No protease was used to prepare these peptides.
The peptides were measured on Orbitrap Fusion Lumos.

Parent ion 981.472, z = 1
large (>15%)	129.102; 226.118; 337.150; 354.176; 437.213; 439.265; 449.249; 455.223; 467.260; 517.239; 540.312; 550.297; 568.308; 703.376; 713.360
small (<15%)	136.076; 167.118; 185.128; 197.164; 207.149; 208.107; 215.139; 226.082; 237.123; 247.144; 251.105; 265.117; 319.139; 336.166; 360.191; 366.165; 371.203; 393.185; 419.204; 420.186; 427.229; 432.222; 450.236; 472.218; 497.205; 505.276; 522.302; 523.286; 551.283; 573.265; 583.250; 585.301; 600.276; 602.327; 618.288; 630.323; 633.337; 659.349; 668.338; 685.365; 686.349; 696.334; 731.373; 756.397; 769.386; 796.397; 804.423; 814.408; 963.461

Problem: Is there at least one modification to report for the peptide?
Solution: Yes. To report: cyclisation to pyroglutamate on the N-terminus.

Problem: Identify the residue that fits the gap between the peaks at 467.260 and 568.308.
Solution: The gap equals 101.048 and corresponds to threonine (T), which has a residue mass of 101.048.

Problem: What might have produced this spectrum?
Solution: [-17.0265]-QNKLTYTM (high, 99%)

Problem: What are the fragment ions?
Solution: 251.105: y2; 756.397: y6; 226.082: b2; 354.176: b3; 467.260: b4; 568.308: b5; 731.373: b6; 497.205: y4-H2O; 449.249: b4-H2O; 450.236: b4-NH3; 550.297: b5-H2O; 551.283: b5-NH3; 713.360: b6-H2O; 814.408: b7-H2O; 439.265: a4; 540.312: a5; 703.376: a6; 963.461: prec-H2O; 215.139: internal LT; 237.123: internal TY-CO; 265.117: internal TY; 366.165: internal TYT; 136.076: Y immonium

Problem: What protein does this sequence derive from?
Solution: U5 small nuclear ribonucleoprotein 40 kDa protein (SNRNP40, Q96DI7), residues 224 to 231.